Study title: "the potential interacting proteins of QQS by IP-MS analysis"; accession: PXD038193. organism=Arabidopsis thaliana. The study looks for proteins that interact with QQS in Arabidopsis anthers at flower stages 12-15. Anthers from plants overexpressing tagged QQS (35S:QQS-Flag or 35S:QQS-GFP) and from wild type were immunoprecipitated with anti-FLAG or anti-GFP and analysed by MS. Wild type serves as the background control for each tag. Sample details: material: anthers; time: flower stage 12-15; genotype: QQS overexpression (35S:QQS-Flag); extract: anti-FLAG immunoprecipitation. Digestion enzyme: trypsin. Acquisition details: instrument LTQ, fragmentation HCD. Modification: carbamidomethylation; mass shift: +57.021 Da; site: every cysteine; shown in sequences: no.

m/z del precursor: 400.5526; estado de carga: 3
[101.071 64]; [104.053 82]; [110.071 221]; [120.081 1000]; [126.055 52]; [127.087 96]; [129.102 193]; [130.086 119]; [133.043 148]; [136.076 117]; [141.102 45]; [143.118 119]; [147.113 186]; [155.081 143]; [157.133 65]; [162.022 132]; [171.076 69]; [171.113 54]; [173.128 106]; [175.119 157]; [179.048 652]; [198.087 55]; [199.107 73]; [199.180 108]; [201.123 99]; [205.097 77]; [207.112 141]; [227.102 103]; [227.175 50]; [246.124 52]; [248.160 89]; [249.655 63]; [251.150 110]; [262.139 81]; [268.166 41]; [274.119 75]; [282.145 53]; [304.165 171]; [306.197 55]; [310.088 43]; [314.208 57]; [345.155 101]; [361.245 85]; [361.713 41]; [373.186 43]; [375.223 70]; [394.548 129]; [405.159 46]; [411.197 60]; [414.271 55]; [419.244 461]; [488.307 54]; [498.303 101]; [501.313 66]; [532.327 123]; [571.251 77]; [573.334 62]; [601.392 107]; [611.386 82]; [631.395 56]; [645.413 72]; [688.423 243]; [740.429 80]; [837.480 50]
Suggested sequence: QSFPELHLTK 99%
PTMs: none
Theoretical neutral mass: 1198.6346 Da
Share of listed intensity explained: 47%
Backbone bonds with an ion: 7 of 9
Precursor neutral mass: 1198.636 Da
Annotation: {"Imm-F": 120.081, "y7(2+)": 419.244, "Imm-H": 110.071, "y1-H2O": 129.102, "y1": 147.113, "precursor-H2O(3+)": 394.548, "y1-NH3": 130.086, "int LH": 251.150, "int PE": 227.102, "y4": 498.303, "b3-H2O": 345.155, "y2": 248.160, "y3": 361.245, "y5": 611.386, "y6": 740.429, "b5-H2O": 571.251, "int PE-CO": 199.107, "a1": 101.071, "y4(2+)": 249.655, "b7-H2O(2+)": 411.197, "y5(2+)": 306.197, "b2-H2O": 198.087, "y7": 837.480, "y6-H2O(2+)": 361.713}